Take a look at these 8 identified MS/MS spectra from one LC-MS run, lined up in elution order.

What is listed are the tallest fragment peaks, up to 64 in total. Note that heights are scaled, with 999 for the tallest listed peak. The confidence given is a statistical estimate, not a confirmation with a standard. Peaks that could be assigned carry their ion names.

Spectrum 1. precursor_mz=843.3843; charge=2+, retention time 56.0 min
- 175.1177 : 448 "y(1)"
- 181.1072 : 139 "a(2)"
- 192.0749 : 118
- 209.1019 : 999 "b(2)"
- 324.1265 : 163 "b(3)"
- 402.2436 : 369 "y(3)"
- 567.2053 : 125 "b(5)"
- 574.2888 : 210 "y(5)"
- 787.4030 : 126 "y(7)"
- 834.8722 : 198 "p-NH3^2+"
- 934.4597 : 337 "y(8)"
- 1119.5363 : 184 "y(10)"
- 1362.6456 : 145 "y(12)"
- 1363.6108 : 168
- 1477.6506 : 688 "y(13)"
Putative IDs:
  AHDENNAFNVGDQVR, high
Bond coverage: 8 of 14

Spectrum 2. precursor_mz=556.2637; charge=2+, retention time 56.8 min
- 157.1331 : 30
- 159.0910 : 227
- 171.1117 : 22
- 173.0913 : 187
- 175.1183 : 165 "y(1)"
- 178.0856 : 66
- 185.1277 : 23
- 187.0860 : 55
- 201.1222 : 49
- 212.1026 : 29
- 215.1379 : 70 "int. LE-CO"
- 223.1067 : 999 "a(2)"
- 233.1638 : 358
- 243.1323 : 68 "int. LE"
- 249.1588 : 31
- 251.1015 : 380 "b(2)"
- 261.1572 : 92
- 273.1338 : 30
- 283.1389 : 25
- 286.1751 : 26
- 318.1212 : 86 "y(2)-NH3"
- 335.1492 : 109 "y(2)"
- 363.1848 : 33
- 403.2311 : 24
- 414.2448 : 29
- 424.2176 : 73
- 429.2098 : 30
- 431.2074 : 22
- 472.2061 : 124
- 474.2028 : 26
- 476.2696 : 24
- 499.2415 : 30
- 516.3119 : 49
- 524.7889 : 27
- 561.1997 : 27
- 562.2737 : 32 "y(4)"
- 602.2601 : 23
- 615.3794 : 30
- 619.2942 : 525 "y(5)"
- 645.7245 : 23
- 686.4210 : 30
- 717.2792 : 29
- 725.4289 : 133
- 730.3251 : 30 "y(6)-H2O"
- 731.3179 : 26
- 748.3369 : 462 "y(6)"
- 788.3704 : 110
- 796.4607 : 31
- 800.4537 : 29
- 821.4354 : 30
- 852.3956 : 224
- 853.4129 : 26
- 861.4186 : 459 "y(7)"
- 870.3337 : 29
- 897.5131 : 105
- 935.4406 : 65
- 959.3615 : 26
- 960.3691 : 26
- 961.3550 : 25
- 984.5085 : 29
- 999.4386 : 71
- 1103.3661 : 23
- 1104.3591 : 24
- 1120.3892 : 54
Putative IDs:
  SYLEGNIC(cam)R, high
Bond coverage: 6 of 8

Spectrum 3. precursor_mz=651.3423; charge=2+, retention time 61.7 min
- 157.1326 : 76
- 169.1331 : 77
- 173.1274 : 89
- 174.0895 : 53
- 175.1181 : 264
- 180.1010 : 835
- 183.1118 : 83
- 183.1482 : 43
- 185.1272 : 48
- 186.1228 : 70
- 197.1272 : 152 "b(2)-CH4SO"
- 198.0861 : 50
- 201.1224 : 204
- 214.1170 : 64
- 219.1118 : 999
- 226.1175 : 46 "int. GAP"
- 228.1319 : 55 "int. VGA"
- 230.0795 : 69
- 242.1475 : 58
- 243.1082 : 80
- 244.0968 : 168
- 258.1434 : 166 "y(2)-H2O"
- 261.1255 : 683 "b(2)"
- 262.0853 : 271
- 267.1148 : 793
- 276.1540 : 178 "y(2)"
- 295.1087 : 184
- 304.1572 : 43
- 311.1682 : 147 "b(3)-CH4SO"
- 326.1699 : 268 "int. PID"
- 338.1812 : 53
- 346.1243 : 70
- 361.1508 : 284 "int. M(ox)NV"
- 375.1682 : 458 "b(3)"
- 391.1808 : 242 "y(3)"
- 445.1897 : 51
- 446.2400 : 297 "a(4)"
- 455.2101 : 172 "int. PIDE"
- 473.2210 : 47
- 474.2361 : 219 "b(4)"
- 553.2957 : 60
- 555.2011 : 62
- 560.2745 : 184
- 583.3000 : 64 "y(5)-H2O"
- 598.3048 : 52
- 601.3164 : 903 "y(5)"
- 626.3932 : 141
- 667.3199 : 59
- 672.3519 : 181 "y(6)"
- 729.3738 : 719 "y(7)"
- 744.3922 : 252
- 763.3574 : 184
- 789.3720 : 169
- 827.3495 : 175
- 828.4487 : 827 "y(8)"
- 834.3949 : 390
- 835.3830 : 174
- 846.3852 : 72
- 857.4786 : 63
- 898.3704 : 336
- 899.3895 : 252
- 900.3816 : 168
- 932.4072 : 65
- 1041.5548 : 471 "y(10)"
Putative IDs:
  IM(ox)NVVGAPIDEK, high
Bond coverage: 8 of 11

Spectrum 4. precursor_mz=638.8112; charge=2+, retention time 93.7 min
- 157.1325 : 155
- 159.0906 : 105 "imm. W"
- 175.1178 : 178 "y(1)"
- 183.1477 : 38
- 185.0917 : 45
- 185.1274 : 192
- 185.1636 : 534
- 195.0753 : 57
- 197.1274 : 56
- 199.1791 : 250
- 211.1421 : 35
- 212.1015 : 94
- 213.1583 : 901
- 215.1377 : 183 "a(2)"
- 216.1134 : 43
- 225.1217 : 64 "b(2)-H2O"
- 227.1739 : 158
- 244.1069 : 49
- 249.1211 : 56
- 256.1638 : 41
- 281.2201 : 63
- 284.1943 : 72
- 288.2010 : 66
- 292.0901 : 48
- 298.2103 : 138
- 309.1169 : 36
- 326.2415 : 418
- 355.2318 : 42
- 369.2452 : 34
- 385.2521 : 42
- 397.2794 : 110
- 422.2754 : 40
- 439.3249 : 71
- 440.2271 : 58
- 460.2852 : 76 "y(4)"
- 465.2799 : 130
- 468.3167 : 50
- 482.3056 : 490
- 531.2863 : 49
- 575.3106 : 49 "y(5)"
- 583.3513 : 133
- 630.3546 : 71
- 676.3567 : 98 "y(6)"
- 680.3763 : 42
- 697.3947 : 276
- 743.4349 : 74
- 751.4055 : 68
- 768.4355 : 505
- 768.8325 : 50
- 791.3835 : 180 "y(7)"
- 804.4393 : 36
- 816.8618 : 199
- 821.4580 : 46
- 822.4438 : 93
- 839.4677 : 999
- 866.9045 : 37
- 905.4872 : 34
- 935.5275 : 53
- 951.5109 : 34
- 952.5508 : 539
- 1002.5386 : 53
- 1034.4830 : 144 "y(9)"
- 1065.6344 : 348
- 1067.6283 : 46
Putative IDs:
  ELGWDTDLTAR, fairly high
Bond coverage: 6 of 10

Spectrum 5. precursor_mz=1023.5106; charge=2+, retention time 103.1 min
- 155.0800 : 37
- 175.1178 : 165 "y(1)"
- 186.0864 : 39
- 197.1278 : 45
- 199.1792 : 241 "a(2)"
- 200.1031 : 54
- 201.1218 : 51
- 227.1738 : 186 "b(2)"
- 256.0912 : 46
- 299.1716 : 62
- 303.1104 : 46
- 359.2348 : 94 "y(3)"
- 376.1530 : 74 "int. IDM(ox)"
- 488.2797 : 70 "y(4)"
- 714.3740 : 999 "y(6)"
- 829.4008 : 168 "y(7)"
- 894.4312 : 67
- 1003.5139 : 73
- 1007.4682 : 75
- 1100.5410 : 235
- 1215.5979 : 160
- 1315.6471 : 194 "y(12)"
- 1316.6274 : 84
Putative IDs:
  LIIDM(ox)ETNGTIDPEEAIR, fairly high
Bond coverage: 7 of 17

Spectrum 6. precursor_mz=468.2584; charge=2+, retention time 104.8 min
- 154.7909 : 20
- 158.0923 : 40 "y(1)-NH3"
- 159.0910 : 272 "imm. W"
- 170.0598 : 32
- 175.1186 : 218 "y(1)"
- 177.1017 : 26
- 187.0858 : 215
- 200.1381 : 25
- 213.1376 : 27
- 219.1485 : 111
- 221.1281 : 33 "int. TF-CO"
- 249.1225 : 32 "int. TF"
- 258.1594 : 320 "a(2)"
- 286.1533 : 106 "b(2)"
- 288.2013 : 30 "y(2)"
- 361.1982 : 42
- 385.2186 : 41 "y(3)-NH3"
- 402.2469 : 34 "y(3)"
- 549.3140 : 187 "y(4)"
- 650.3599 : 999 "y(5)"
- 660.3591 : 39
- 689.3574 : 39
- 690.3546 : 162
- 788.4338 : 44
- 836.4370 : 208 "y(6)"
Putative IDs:
  VWTFNLR, high
Bond coverage: 6 of 6

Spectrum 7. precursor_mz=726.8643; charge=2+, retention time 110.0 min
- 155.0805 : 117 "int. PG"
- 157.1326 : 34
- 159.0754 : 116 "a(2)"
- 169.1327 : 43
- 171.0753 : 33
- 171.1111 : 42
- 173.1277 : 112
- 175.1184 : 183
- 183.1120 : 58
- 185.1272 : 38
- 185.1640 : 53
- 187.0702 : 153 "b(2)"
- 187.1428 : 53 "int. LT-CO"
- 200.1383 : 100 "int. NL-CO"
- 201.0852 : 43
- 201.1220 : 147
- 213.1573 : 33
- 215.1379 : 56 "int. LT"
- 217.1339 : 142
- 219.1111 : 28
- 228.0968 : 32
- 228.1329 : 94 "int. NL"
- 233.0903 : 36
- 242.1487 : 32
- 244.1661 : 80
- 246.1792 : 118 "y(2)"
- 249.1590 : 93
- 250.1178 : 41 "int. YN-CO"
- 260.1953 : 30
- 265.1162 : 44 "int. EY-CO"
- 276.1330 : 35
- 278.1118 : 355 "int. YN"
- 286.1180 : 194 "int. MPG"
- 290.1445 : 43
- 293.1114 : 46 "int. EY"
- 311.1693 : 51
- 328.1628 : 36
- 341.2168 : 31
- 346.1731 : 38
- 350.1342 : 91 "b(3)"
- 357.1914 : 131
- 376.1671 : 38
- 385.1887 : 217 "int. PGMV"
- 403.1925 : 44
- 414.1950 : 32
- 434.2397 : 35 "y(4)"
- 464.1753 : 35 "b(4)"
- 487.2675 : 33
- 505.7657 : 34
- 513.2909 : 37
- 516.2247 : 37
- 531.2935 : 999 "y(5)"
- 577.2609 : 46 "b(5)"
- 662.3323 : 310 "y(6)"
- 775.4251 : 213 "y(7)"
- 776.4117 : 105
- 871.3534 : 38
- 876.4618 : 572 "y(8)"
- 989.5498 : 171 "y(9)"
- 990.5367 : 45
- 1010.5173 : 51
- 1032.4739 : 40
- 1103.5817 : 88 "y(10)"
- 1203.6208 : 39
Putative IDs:
  GEYNLTLMPGMVK, high
Bond coverage: 9 of 12

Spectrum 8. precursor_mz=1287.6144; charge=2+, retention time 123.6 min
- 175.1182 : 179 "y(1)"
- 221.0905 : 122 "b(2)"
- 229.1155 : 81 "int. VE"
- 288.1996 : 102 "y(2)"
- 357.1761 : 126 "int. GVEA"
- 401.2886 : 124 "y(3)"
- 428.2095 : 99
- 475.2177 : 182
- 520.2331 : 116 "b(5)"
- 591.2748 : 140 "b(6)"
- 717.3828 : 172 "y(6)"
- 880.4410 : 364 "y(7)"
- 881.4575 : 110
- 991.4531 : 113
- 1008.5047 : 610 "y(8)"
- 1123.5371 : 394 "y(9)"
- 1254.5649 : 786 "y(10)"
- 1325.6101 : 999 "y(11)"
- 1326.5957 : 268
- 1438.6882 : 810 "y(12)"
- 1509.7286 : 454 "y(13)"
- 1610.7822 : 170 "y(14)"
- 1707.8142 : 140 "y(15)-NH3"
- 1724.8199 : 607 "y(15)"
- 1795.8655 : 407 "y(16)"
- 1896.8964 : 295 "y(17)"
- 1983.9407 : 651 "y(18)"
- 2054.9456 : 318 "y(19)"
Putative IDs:
  YGVEAASTANTALAMDQYSNDLLR, high
Bond coverage: 18 of 23

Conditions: Digest: trypsin. The instrument was Q Exactive.